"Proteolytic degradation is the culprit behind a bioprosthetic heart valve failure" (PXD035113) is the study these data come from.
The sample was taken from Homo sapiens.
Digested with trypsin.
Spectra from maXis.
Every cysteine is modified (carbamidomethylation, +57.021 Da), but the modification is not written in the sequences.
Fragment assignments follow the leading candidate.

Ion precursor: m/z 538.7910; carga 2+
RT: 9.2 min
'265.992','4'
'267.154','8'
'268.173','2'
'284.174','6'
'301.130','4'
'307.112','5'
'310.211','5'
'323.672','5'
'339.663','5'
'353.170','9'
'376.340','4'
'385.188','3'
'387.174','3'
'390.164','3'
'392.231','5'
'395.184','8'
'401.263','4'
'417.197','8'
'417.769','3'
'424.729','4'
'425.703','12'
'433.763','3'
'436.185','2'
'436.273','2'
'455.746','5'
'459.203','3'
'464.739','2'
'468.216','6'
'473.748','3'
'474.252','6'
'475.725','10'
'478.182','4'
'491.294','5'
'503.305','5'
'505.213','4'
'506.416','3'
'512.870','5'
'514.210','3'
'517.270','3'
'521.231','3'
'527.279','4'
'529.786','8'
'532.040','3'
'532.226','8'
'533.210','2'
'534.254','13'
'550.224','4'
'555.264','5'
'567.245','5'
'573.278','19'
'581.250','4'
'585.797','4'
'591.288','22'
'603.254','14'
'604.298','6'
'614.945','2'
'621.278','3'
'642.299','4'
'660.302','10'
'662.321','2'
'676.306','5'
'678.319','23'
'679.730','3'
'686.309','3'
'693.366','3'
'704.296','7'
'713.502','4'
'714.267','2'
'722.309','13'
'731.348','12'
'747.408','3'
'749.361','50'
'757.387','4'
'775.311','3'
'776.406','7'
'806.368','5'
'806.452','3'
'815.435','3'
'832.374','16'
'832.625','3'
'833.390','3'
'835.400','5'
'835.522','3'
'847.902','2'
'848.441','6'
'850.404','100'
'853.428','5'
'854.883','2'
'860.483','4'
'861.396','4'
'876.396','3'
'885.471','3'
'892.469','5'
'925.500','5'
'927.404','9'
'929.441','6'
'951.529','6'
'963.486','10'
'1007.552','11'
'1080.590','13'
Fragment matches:
* 850.404 = y8
* 749.361 = y7
* 678.319 = y6
* 591.288 = y5
* 573.278 = y5-H2O
* 425.703 = y8++
* 731.348 = y7-H2O
* 963.486 = y9
* 660.302 = y6-H2O
* 417.197 = y8-NH3++
* 529.786 = p-H2O++
* 284.174 = y2
* 310.211 = b3-H2O
* 339.663 = y6++
* 301.130 = int(YH)
Putative IDs:
* LITASGSYHK (firm)
Modifications: none
Formula: C48H77N13O15
Intensity explained: 42%
Backbone bonds with an ion: 6 of 9
Protein: Macrophage mannose receptor 1 (MRC1, P22897)
Residues: 702-711
Species: Homo sapiens
Observed mass: 1075.567 Da
Residues the ladder does not order: G6-Y8, H9-K10